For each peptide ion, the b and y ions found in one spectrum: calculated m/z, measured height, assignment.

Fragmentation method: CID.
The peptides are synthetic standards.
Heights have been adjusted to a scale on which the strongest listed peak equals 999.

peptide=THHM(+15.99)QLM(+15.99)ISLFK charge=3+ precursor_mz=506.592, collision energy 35
147.113 135 y1+
204.136 34 y3++
239.114 128 b2+
262.108 162 b4++
294.181 168 y2+
304.194 61 y5++
326.137 360 b5++
376.173 165 b3+
377.712 128 y6++
382.679 527 b6++
407.265 269 y3+
434.254 163 y7++
456.197 714 b7++
494.297 763 y4+
498.283 999 y8++
512.739 95 b8++
523.208 126 b4+
556.255 245 b9++
571.801 316 y9++
607.381 462 y5+
612.797 246 b10++
640.331 334 y10++
651.267 331 b5+
686.331 304 b11++
754.417 517 y6+
764.351 75 b6+
867.501 107 y7+
911.386 14 b7+
995.559 11 y8+
1024.470 9 b8+
1224.586 14 b10+

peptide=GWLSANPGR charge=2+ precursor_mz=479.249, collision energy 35
175.119 12 y1+
232.140 6 y2+
244.108 532 b2+
301.156 3 y6++
329.193 263 y3+
357.192 481 b3+
357.698 481 y7++
443.236 315 y4+
444.224 255 b4+
450.738 11 y8++
514.273 296 y5+
515.261 186 b5+
601.305 999 y6+
629.304 120 b6+
714.389 578 y7+
726.357 5 b7+
783.378 7 b8+

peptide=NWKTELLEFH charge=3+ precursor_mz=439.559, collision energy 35
152.076 2 y2++
156.077 195 y1+
215.116 9 b3++
216.598 5 y3++
273.140 377 y4++
301.130 113 b2+
303.145 189 y2+
329.682 102 y5++
330.161 93 b5++
386.703 232 b6++
394.203 33 y6++
429.224 119 b3+
432.188 478 y3+
443.245 2 b7++
444.727 24 y7++
507.766 66 b8++
508.774 999 y8++
530.272 14 b4+
545.272 539 y4+
581.301 30 b9++
601.814 306 y9++
658.356 95 y5+
659.315 128 b5+
772.399 124 b6+
787.398 5 y6+
885.483 5 b7+
888.446 20 y7+
1014.525 3 b8+
1016.541 2 y8+

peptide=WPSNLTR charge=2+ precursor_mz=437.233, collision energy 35
175.119 157 y1+
252.150 5 y4++
276.167 132 y2+
284.139 260 b2+
295.666 15 y5++
344.193 459 y6++
371.171 140 b3+
389.251 105 y3+
485.214 31 b4+
503.294 574 y4+
590.326 672 y5+
598.298 31 b5+
687.378 999 y6+
699.346 32 b6+

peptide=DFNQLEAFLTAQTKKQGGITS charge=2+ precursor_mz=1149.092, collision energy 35
320.182 1 y3+
377.146 32 b3+
377.203 32 y4+
434.225 14 y5+
505.204 130 b4+
524.293 20 y10++
562.283 71 y6+
610.336 21 y12++
618.288 173 b5+
690.378 341 y7+
740.412 28 y14++
747.331 121 b6+
775.930 94 y15++
804.407 9 b14++
818.368 367 b7+
818.473 367 y8+
840.452 99 y16++
868.454 31 b15++
896.994 143 y17++
919.521 386 y9+
932.484 328 b16++
960.994 121 b17++
961.023 121 y18++
965.436 302 b8+
989.505 75 b18++
1018.045 235 y19++
1047.579 302 y10+
1078.520 370 b9+
1091.579 913 y20++
1096.571 397 b20++
1118.616 729 y11+
1179.568 138 b10+
1219.664 999 y12+
1250.605 65 b11+
1332.748 675 y13+
1378.664 50 b12+
1479.711 682 b13+
1479.817 682 y14+
1550.854 594 y15+
1607.806 25 b14+
1679.896 380 y16+
1735.901 250 b15+
1792.980 109 y17+
1863.960 21 b16+
1920.981 12 b17+
1921.039 12 y18+
1978.003 6 b18+

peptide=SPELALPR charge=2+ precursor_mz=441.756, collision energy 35
175.119 27 y1+
185.092 191 b2+
228.650 7 y4++
272.172 584 y2+
285.192 2 y5++
314.135 316 b3+
349.713 35 y6++
385.256 519 y3+
398.240 473 y7++
427.219 360 b4+
456.293 999 y4+
498.256 281 b5+
569.377 470 y5+
611.340 147 b6+
698.420 362 y6+
708.393 10 b7+
795.472 9 y7+

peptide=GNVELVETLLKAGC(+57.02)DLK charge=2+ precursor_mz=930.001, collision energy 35
260.197 15 y2+
271.140 17 b3+
375.224 33 y3+
400.183 43 b4+
509.292 10 y9++
513.267 90 b5+
535.254 72 y4+
559.816 20 y10++
592.276 371 y5+
612.335 104 b6+
624.337 37 y11++
634.366 13 b12++
663.313 852 y6+
673.871 67 y12++
730.413 216 y13++
741.378 80 b7+
742.893 28 b14++
791.408 792 y7+
794.934 254 y14++
800.406 69 b15++
842.425 114 b8+
844.469 183 y15++
856.948 109 b16++
901.490 216 y16++
904.492 741 y8+
955.509 195 b9+
1017.576 400 y9+
1068.594 256 b10+
1118.624 643 y10+
1196.688 60 b11+
1247.666 999 y11+
1267.726 359 b12+
1324.747 78 b13+
1346.735 562 y12+
1459.819 190 y13+
1484.778 39 b14+
1588.861 77 y14+
1599.805 707 b15+
1687.930 4 y15+
1712.889 97 b16+

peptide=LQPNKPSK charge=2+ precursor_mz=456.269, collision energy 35
147.113 2 y1+
234.145 1 y2+
242.150 271 b2+
331.198 26 y3+
335.698 42 y6++
339.700 24 b6++
383.216 4 b7++
399.727 19 y7++
573.336 2 y5+
581.341 5 b5+
670.388 999 y6+
765.425 10 b7+

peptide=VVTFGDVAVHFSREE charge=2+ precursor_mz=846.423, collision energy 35
277.103 2 y2+
300.192 40 b3+
433.204 56 y3+
447.260 26 b4+
452.220 12 y7++
504.282 5 b5+
513.274 8 b10++
520.236 261 y4+
537.272 43 y9++
586.809 5 b11++
594.786 12 y10++
619.309 97 b6+
623.297 76 y11++
630.325 11 b12++
667.305 390 y5+
696.831 265 y12++
708.375 130 b13++
718.377 62 b7+
747.355 883 y13++
772.896 394 b14++
789.414 169 b8+
796.889 82 y14++
804.363 999 y6+
888.483 116 b9+
903.432 377 y7+
974.469 526 y8+
1025.542 226 b10+
1073.537 273 y9+
1172.610 185 b11+
1188.564 107 y10+
1245.586 272 y11+
1259.642 47 b12+
1392.654 90 y12+
1415.743 9 b13+
1493.702 96 y13+
1544.786 2 b14+